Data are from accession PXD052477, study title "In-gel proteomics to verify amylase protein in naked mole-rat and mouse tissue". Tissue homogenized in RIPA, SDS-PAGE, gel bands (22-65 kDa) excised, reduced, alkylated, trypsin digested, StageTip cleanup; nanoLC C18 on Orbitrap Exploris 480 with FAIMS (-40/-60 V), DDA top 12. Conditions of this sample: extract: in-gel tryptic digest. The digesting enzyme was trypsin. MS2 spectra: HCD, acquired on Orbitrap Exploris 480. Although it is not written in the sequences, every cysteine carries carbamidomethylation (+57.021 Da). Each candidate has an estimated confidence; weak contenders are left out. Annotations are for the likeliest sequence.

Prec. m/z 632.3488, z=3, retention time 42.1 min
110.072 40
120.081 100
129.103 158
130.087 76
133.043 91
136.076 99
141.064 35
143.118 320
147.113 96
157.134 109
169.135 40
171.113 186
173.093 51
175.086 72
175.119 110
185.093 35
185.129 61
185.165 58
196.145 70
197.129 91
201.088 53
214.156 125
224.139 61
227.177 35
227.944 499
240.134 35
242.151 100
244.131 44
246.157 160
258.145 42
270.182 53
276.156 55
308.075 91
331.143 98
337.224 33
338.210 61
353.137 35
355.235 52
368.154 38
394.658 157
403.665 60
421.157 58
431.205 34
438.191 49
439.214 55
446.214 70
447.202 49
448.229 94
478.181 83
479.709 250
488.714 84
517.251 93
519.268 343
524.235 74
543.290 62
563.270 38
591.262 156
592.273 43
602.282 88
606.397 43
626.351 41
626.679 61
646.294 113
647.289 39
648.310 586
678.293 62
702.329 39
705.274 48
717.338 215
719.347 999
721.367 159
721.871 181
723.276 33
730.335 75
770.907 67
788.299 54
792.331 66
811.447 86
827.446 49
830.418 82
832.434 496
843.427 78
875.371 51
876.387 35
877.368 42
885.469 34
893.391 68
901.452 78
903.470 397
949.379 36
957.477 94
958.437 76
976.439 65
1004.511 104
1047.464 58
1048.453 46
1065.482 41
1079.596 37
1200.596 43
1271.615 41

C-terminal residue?
Lysine (K).

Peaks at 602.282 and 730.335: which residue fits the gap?
The gap comes to 128.053. The residue that fits is glutamine (Q), residue mass 128.059.

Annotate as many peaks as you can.
y1 +K	147.113
y2 +E	276.156
y3 +Y	439.214
y4 +Y	602.282
y5 +Q	730.335
y6 +I	843.427
y7 +N	957.477
y8^2 +K	543.290
y9 +D	1200.596
y10 +A	1271.615
y12^2 +GL	721.367
y13^2 +V	770.907
y14^2 +L	827.446
b2 +QL	242.151
b3 +L	355.235
y1-18	129.103
y1-17	130.087
y2-18	258.145
b2-18	224.139
b3-18	337.224
b3-17	338.210
b6-18	606.397
a2	214.156
parent-18^3	626.351
parent-17^3	626.679
imm. Y	136.076
y12^2 13C	721.871

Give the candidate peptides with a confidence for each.
QLLVGLADKNIQYYEK
P(correct): 0.99